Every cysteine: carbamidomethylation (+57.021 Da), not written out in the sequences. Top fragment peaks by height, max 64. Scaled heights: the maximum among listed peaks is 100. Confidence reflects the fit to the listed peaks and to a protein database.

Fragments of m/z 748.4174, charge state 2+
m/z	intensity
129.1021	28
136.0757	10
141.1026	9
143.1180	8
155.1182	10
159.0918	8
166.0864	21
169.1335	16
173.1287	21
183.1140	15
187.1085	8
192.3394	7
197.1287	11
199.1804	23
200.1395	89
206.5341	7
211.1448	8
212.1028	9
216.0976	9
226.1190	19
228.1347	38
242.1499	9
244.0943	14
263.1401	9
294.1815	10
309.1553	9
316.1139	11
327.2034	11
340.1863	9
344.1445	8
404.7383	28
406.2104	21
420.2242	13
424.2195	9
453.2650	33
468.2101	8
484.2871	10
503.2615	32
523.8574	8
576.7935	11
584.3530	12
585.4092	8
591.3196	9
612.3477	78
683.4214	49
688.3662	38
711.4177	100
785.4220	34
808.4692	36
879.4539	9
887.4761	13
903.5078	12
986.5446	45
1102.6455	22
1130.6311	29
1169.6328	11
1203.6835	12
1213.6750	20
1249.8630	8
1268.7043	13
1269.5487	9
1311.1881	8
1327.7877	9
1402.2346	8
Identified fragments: 711.4177 is b6, 200.1395 is a2, 612.3477 is b5, 683.4214 is a6, 228.1347 is b2, 688.3662 is y6, 808.4692 is b7, 785.4220 is y7, 453.2650 is b8++, 1130.6311 is b10, 404.7383 is b7++, 1102.6455 is a10, 166.0864 is y1, 1213.6750 is b11-H2O, 226.1190 is internal PQ, 169.1335 is internal VP-CO, 1268.7043 is y11, 420.2242 is internal PPPQ, 584.3530 is a5, 1169.6328 is y10, 327.2034 is b3, 197.1287 is internal VP, 294.1815 is internal VPP, 484.2871 is internal VERV, 591.3196 is y5, 424.2195 is internal PPQT
Proposed peptide: NIVERVPPPQTVF, secure, 99%
Calculated monoisotopic mass: 1494.8195 Da
Mass error: +0.5 ppm
Intensity explained: 62%
Backbone bonds with an ion: 8 of 12
Protein: C2H2-type domain-containing protein (CELE_Y14H12B.1, H2L064)
Protein positions: 154-166
Neutral mass: 1494.820 Da
Order taken from the database: N1-I2, E4-R5, P9-Q10, T11-V12

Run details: Sample source (organism): Caenorhabditis elegans. Sample conditions: strain: syp-4::ha(ie29); gfp::cosa-1(meIs8); genotype: HA-tagged SYP-4, GFP-tagged COSA-1; material: meiotic nuclei from germline; time: young adult (48 hours after L1); medium: peptone-enriched nematode growth medium with E. coli OP50; treatment: bait: anti-HA antibody (SYP-4::HA); extract: anti-HA immunoprecipitation, in-gel digestion. The protein sample was treated with chymotrypsin for digestion.